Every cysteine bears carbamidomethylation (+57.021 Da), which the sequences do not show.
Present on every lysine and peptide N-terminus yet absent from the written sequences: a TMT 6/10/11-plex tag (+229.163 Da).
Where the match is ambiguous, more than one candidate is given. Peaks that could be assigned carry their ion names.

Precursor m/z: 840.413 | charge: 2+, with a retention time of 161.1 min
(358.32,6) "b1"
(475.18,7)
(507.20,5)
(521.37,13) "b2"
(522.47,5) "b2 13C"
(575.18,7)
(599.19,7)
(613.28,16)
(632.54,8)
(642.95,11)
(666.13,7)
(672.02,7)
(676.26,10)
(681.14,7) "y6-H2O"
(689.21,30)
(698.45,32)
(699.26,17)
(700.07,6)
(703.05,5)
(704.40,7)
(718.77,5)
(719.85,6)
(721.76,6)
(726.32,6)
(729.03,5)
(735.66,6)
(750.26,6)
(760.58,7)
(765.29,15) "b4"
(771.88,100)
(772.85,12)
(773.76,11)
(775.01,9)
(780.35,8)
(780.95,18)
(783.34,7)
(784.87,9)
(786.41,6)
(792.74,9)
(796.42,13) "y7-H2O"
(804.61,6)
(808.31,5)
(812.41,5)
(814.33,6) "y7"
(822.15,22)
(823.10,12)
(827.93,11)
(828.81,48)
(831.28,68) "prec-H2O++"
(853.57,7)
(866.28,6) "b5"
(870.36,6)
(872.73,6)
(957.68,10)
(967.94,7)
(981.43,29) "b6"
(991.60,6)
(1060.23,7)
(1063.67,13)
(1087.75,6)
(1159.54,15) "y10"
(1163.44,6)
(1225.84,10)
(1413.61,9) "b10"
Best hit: QYPFTDPFSTFT - 99%
PTMs: only the fixed ones | Monoisotopic mass: 1678.8082 Da | Backbone bonds with an ion: 6 of 11 | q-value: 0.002 | Organism: Paratrimastix pyriformis

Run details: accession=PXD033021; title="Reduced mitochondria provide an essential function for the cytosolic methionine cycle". In terms of species, the sample is from Paratrimastix pyriformis. The sample: material: cells; tmt channels: differential centrifugation subcellular fractions (LOPIT). Protease used: trypsin. The mass spectrometer used was Orbitrap Fusion, with CID as the fragmentation method. The fragment scans are low resolution (about ±0.5 m/z).